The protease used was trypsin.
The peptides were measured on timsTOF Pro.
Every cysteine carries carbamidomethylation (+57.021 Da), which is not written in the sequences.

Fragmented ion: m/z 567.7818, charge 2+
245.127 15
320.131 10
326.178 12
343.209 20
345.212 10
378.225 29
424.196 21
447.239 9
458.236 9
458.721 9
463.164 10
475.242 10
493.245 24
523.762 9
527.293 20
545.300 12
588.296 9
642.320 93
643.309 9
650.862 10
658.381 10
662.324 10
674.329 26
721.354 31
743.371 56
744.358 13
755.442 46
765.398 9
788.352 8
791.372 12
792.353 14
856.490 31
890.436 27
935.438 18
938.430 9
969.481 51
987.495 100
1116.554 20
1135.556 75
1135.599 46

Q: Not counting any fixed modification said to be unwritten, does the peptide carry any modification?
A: Modifications to report: none.

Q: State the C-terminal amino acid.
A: Arginine, R.

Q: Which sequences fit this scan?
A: FPFTPSDPAR
ID confidence: very high
Next best: none in contention

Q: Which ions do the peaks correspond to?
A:
- b2, 245.127
- y3-NH3, 326.178
- y3, 343.209
- y4, 458.236
- b4, 493.245
- y6, 642.320
- y7, 743.371
- b7, 792.353
- y8, 890.436
- y9-H2O, 969.481
- y9, 987.495